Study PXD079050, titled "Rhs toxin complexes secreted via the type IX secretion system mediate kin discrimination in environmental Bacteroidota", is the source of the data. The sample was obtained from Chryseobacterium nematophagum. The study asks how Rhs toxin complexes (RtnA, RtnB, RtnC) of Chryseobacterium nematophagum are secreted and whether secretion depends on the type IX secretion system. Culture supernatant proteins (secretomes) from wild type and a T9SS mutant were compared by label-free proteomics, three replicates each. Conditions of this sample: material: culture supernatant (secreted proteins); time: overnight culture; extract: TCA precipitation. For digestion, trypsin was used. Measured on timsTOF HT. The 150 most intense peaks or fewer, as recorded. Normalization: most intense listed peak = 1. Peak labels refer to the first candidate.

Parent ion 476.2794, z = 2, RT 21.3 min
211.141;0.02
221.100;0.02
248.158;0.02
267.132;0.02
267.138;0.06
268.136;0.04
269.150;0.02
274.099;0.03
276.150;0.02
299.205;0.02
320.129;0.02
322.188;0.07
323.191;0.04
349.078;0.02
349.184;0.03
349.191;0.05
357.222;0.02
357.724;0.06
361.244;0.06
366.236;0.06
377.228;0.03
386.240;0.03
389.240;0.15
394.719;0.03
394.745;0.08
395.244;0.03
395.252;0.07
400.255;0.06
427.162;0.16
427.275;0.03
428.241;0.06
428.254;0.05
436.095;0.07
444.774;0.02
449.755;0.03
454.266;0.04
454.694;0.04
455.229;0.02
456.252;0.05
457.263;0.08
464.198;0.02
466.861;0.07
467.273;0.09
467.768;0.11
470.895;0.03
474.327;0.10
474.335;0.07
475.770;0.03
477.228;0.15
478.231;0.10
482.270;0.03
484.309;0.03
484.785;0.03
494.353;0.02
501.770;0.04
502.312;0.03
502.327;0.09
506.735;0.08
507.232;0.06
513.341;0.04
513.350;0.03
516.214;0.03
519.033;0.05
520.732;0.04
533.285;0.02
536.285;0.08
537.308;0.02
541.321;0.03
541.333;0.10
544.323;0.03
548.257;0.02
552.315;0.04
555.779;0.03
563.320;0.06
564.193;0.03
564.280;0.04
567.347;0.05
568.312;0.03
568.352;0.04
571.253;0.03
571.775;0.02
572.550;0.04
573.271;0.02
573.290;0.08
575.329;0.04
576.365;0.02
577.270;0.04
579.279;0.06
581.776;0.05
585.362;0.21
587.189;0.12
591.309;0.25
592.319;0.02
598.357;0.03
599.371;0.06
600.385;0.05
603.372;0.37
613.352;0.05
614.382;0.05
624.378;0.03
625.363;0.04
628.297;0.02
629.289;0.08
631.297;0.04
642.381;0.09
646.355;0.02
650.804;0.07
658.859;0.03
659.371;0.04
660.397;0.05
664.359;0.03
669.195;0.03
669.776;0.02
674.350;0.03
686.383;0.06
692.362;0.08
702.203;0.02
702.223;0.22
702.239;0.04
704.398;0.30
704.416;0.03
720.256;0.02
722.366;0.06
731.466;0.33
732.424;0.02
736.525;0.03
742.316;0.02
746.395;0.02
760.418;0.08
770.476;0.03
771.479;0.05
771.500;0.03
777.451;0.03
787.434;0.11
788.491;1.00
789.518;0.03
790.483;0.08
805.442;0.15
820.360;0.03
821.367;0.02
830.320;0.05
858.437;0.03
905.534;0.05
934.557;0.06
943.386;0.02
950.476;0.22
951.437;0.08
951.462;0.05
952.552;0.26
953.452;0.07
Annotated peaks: y2+ (248.16); y3+ (361.24); y4+ (474.33); y5+ (603.37); y6+ (731.47); y6++ (366.24); y7+ (788.49); y7++ (394.75); b3+ (349.19); b5+ (591.31); b6+ (704.40); b7+ (805.44); y5-H2O+ (585.36); y6-NH3++ (357.72); y7-H2O+ (770.48); y7-NH3++ (386.24); b6-H2O+ (686.38); b7-H2O+ (787.43); b7-NH3++ (394.72); a5+ (563.32); a7+ (777.45); prec-H2O++ (467.27); prec-NH3++ (467.77); int(ELLT) (457.26); int(KELL) (484.31); y7++ iso1 (395.24)
Top candidate: YGKELLTK (0.99)
Modifications: none
Elemental formula: C44H74N10O13
Calculated monoisotopic mass: 950.5437 Da
Precursor mass error: +0.6 ppm
Matched intensity: 38%
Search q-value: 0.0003
Protein's organism: Chryseobacterium nematophagum
Measured neutral mass: 950.544 Da